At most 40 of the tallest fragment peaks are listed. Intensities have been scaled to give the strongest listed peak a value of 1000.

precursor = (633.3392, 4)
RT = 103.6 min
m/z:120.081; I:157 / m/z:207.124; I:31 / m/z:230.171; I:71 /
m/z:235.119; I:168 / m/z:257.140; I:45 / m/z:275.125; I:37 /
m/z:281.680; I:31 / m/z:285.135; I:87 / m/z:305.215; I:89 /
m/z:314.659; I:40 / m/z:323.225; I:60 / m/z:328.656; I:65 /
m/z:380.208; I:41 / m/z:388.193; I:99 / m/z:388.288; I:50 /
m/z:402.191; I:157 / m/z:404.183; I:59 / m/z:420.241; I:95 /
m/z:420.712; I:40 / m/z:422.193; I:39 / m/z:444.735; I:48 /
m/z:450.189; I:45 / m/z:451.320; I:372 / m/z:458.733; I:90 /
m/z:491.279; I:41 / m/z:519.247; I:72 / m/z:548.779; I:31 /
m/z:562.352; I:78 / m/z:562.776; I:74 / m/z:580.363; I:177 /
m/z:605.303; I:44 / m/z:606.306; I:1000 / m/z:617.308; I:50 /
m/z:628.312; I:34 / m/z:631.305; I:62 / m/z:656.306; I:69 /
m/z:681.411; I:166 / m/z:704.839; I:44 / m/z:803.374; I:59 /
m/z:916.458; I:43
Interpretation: [+304.2071]-DADPHFHHFLLSQTEK[+304.2071] 0.99
Mods: a TMTpro tag on the N-terminus and a TMTpro tag on K16
Theoretical neutral mass: 2529.3262 Da
Precursor mass error: +0.6 ppm
Bonds covered: 10 of 15
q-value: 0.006
Species: Mus musculus
Precursor neutral mass: 2529.328 Da
Residues whose order the peaks leave open: P4-H5, F6-H7, L10-Q13
Fragment ions: {"F immonium": 120.081, "int. PH-CO": 207.124, "int. PH": 235.119, "int. HF-CO": 257.140, "int. HH": 275.125, "y2-H2O++": 281.680, "int. HF": 285.135, "cleaved tag": 305.215, "b1+": 420.241, "b5++": 420.712, "int. HFH": 422.193, "y1+": 451.320, "b2+": 491.279, "int. PHFH": 519.247, "y2-H2O+": 562.352, "b7++": 562.776, "y2+": 580.363, "b3+": 606.306, "b8++": 631.305, "int. PHFHH": 656.306, "y3+": 681.411, "b9++": 704.839, "int. PHFHHF": 803.374, "b13-H2O++": 916.458}

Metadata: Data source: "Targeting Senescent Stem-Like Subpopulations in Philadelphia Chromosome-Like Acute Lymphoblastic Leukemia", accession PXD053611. Biological source: Mus musculus. Sample conditions: run type: fraction series; material: leukemia cells from xenograft; health: CRLF2-rearranged Ph-like B-cell acute lymphoblastic leukemia; treatment: ruxolitinib in vivo; extract: TiO2 phosphopeptide enrichment; mixed channels: ruxolitinib 0, 3, 7, 28, 56 days in two xenograft models; fraction: 17. Protease for the digest: trypsin. Fragmentation: HCD; instrument: Q Exactive HF.